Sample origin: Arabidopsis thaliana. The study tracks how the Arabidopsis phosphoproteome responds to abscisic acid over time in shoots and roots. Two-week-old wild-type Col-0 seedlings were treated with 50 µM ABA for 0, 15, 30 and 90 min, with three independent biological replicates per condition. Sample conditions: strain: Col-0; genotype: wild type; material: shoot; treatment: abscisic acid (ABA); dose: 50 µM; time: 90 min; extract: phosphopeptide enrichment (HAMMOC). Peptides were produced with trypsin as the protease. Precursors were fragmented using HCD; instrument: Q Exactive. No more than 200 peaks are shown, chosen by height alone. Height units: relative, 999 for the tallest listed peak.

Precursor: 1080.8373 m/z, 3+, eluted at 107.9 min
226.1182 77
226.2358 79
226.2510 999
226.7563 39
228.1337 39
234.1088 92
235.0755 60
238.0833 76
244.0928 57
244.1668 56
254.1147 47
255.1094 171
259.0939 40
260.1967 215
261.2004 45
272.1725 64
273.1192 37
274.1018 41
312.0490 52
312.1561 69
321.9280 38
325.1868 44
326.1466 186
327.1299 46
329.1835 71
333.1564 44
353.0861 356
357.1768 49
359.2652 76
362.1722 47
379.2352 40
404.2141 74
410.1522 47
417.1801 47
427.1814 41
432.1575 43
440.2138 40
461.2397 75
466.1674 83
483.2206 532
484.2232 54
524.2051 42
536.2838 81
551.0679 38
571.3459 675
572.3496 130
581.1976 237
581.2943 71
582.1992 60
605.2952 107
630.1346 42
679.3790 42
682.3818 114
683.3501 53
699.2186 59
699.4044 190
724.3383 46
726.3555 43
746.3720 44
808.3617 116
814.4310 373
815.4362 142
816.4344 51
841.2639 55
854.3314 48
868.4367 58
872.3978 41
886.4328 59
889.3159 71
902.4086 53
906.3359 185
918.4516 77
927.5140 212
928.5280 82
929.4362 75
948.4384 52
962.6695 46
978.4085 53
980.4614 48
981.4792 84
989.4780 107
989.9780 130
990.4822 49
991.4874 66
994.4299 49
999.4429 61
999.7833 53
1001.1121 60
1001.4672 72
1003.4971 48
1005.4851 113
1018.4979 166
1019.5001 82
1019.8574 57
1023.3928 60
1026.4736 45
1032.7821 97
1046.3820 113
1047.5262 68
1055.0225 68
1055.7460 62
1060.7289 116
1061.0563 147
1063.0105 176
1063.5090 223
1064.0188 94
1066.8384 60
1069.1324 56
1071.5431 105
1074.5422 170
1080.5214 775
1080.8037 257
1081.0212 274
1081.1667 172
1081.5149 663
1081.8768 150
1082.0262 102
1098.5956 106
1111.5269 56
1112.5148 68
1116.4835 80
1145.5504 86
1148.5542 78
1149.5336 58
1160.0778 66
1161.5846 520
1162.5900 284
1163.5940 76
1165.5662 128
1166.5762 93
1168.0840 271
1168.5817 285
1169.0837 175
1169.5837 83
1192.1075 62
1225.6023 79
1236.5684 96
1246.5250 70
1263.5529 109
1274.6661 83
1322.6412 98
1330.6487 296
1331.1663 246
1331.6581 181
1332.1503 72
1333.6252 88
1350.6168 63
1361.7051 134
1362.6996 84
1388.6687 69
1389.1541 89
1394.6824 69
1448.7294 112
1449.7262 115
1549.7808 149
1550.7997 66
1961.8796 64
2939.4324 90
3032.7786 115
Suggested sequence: S[Phospho]GQLDPNNPIFGQNETSSLSM[Oxidation]IDQPDVLK - secure
Elemental formula: C134H215N36O53PS; Error: +6.4 ppm; Share of listed intensity explained: 50%; Cleavages seen: 18 of 28; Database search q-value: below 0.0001; Precursor neutral mass: 3239.490 Da; Order not shown by the fragments: S1-Q3, P6-N8, P9-I10, G12-E15, P25-D26, L28-K29
Interpreted peaks:
int. QP: 226.1182
int. SM[Oxidation]: 235.0755
int. NE: 244.0928
b3-H3PO4: 255.1094
y2: 260.1967
y2 13C: 261.2004
int. PDV: 312.1561
int. NPI: 325.1868
int. PNN: 326.1466
int. DPN: 327.1299
int. FGQ: 333.1564
b3: 353.0861
int. QLD: 357.1768
y3: 359.2652
int. LDPN: 440.2138
int. LSM[Oxidation]I: 461.2397
b4: 466.1674
b5-H3PO4: 483.2206
b5-H3PO4 13C: 484.2232
int. PNNPI: 536.2838
y5: 571.3459
y5 13C: 572.3496
b5: 581.1976
y10^2: 581.2943
b5 13C: 582.1992
y6-NH3: 682.3818
int. PNNPIF: 683.3501
y6: 699.4044
b8-H3PO4: 808.3617
y7: 814.4310
y7 13C: 815.4362
y7 13C2: 816.4344
b8-NH3: 889.3159
b8: 906.3359
y8: 927.5140
y18^2: 989.4780
y18^2 13C: 989.9780
y18^2 13C2: 990.4822
b10-H3PO4: 1018.4979
b10-H3PO4 13C: 1019.5001
y19^2: 1063.0105
y19^2 13C: 1063.5090
y19^2 13C2: 1064.0188
y9: 1074.5422
b10: 1116.4835
y10: 1161.5846
y10 13C: 1162.5900
y10 13C2: 1163.5940
b11-H3PO4: 1165.5662
b11-H3PO4 13C: 1166.5762
y21^2: 1168.0840
y21^2 13C: 1168.5817
y21^2 13C2: 1169.0837
y21^2 13C3: 1169.5837
b11-NH3: 1246.5250
b11: 1263.5529
y11: 1274.6661
y24^2: 1330.6487
y12: 1361.7051
y12 13C: 1362.6996
y13: 1448.7294
y13 13C: 1449.7262
y14: 1549.7808